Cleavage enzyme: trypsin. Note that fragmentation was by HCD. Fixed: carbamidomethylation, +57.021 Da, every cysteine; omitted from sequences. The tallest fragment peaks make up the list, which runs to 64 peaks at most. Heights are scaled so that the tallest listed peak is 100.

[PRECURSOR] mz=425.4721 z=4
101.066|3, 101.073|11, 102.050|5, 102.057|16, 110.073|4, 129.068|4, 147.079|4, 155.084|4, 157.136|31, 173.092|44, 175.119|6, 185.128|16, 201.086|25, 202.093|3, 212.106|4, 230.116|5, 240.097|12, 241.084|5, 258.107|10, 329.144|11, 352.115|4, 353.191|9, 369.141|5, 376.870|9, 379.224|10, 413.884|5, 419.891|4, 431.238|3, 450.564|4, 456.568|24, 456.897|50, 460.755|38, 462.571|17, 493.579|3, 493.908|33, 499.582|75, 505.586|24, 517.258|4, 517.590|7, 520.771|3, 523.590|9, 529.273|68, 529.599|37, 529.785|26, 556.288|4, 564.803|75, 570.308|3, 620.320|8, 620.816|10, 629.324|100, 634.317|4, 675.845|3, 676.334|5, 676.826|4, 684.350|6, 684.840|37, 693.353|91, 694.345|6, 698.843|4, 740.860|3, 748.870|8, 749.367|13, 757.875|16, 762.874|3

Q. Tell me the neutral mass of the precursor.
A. Using (m/z − 1.00728) × 4, the mass is 1697.859 Da.

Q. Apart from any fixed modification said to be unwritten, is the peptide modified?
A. Nope.

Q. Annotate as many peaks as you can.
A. 110.073 = H immonium, 157.136 = a2, 173.092 = int. AE-CO, 175.119 = y1, 185.128 = b2, 201.086 = int. AE, 240.097 = int. EQ-H2O, 258.107 = int. EQ, 329.144 = int. AEQ, 353.191 = y8^3, 376.870 = y9^3, 379.224 = y6^2, 431.238 = y3, 460.755 = y7^2, 462.571 = y11^3, 505.586 = y12^3, 520.771 = y8-NH3^2, 556.288 = y9-NH3^2, 564.803 = y9^2, 570.308 = y4-NH3, 620.320 = y10-H2O^2, 620.816 = y10-NH3^2, 629.324 = y10^2, 684.350 = y11-H2O^2, 684.840 = y11-NH3^2, 693.353 = y11^2, 748.870 = y12-H2O^2, 749.367 = y12-NH3^2, 757.875 = y12^2, 762.874 = b13^2

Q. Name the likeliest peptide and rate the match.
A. LAEQEAHYAVRQQR, probability 99%